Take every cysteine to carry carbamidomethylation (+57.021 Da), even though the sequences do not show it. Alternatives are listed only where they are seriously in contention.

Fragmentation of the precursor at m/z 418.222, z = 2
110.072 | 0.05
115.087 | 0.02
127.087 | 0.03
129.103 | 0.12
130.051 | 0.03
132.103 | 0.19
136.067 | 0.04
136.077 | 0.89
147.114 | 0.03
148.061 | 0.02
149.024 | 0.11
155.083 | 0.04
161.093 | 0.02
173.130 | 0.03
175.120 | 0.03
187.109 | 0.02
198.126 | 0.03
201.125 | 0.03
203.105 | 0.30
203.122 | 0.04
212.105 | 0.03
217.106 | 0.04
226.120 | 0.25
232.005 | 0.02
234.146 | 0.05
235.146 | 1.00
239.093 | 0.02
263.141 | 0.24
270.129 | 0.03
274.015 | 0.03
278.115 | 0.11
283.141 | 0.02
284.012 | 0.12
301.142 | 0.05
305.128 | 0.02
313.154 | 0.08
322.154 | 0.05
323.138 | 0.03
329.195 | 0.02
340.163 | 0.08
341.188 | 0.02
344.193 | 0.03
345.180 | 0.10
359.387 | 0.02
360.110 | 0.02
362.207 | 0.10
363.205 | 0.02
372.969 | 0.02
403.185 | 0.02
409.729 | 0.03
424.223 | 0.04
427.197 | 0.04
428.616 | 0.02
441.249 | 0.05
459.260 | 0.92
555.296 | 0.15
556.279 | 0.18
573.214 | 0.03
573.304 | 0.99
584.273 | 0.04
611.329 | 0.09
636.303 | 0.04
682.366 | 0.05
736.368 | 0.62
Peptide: VYNPQSK
Confidence: almost certain
Mods: none; Theoretical neutral mass: 834.4236 Da; Share of listed intensity explained: 76%; Bond coverage: 6 of 6; Observed mass: 834.429 Da; Residues whose order the peaks leave open: none
Peak assignments: 147.114 -> y1, 234.146 -> y2, 362.207 -> y3, 459.260 -> y4, 573.304 -> y5, 736.368 -> y6, 263.141 -> b2, 129.103 -> y1-18, 344.193 -> y3-18, 345.180 -> y3-17, 441.249 -> y4-18, 555.296 -> y5-18, 556.279 -> y5-17, 235.146 -> a2, 198.126 -> internal-PQ-28, 212.105 -> internal-NP, 226.120 -> internal-PQ, 278.115 -> internal-YN, 313.154 -> internal-PQS, 340.163 -> internal-NPQ, 427.197 -> internal-NPQS, 136.077 -> immonium Y

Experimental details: Sample origin: Homo sapiens. Fragmentation was done with HCD.